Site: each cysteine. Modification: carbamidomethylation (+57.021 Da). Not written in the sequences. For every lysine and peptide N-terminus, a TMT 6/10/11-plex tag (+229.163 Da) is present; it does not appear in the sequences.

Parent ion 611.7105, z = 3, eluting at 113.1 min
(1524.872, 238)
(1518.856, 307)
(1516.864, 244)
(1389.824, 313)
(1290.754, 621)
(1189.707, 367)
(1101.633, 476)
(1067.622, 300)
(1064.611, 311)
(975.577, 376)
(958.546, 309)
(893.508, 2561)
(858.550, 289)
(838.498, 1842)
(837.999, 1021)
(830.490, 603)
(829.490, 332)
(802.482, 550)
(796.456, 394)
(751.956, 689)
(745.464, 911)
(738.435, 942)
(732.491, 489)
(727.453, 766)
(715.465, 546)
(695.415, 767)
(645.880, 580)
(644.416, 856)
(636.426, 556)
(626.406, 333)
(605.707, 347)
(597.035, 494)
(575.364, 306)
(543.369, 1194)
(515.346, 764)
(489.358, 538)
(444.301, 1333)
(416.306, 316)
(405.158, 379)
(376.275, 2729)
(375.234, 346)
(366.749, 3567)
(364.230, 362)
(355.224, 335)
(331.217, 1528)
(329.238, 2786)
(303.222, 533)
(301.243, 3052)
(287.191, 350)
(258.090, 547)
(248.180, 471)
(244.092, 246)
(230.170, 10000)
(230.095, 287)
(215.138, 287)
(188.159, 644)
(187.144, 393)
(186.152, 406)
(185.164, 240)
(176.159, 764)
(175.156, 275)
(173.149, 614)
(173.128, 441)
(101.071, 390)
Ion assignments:
  376.275 y1
  732.491 y4
  366.749 y4++
  975.577 y6
  1189.707 y8
  1290.754 y9
  645.880 y9++
  1389.824 y10
  695.415 y10++
  751.956 y11++
  331.217 b1
  444.301 b2
  543.369 b3
  644.416 b4
  745.464 b5
  858.550 b6
  1101.633 b8
  515.346 y2-NH3
  715.465 y4-NH3
  830.490 y5-NH3
  958.546 y6-NH3
  626.406 b4-H2O
  727.453 b5-H2O
  303.222 a1
  416.306 a2
  605.707 prec-H2O+++
  101.071 immonium Q
  230.170 intact tag
Ranking:
  TIVTTLQDSIRK (98%)
Mods: only the fixed ones | Molecular formula: C75[13C]8H147N19[15N]2O24 | Precursor mass error: -2.2 ppm | Intensity explained: 57% | Cleavages seen: 8 of 11 | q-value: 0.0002 | Source protein: Thrombospondin-1 (Thbs1, P35441) | Observed mass: 1832.110 Da

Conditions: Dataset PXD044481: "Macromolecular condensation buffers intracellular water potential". The sample under study is from Mus musculus. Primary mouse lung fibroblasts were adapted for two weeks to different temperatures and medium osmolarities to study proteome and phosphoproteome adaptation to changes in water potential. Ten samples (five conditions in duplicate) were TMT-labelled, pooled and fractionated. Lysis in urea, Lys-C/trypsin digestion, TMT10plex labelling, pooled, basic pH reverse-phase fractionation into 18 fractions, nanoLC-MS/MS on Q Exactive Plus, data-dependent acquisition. Proteins were subjected to digestion with trypsin. Fragmentation method: HCD.